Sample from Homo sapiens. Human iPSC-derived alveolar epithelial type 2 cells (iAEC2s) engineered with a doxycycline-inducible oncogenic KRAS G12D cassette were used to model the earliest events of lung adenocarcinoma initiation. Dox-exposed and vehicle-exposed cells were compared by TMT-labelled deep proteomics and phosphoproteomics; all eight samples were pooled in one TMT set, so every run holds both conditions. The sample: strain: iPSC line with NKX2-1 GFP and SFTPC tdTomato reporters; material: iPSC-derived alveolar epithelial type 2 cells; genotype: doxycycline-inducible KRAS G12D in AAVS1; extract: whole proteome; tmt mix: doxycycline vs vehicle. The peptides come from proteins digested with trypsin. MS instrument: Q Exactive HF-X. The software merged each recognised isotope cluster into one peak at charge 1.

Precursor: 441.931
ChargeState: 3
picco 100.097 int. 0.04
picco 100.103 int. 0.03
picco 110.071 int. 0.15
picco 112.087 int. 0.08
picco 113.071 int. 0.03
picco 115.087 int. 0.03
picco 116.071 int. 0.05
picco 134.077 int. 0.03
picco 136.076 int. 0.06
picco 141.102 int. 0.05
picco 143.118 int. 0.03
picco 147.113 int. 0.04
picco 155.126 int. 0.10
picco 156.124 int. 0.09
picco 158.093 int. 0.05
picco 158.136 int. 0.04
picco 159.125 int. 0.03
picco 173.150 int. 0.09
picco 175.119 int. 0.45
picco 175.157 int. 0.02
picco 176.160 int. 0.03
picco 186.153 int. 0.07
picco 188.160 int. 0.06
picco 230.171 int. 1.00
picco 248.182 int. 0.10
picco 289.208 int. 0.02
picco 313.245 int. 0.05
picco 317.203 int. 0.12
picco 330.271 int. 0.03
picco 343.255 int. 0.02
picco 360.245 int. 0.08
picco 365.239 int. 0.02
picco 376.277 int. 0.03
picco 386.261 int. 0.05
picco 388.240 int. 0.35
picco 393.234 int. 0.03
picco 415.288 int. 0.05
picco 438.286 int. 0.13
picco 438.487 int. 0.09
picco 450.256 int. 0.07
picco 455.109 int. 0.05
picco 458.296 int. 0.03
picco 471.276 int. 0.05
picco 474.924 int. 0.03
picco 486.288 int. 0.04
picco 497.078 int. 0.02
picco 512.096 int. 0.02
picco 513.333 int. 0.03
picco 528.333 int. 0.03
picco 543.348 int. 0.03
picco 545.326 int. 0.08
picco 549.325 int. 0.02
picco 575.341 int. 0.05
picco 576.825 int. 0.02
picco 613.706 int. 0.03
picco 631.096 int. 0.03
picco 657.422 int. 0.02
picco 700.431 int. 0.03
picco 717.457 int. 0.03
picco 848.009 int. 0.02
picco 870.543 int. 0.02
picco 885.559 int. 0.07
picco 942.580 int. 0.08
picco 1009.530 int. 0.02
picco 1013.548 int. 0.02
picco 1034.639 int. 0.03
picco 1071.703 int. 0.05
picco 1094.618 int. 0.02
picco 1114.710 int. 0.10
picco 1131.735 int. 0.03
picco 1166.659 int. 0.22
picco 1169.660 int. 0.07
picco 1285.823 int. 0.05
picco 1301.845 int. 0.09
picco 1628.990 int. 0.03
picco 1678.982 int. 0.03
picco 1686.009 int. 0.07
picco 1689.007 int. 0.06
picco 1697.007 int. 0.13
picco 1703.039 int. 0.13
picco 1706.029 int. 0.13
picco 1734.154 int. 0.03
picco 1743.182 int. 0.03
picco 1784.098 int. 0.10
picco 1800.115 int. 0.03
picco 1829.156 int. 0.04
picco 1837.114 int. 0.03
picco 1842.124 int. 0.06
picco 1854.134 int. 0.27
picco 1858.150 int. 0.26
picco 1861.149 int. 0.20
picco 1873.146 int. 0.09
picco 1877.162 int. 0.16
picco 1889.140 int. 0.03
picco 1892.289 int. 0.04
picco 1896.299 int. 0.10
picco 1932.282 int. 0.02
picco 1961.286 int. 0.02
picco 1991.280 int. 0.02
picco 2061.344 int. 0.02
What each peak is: R-NH3 immonium = 112.09, Y immonium = 136.08, y1-NH3 = 158.09, y1 = 175.12, tag ion = 230.17, a1 = 365.24, y4^2 = 388.24, b1 = 393.23, b2 = 450.26, b3 = 549.33, b6^2 = 575.34, b5 = 1034.64
Proposed peptide: (+229.16)-YGVQK(+229.16)DR
How sure: 0.95
Also possible: n/a
Elemental formula: C53[13C]8H100N14[15N]2O16; From protein: Src substrate cortactin (CTTN, Q14247); Neutral mass: 1322.771 Da; Order not shown by the fragments: Q4-K5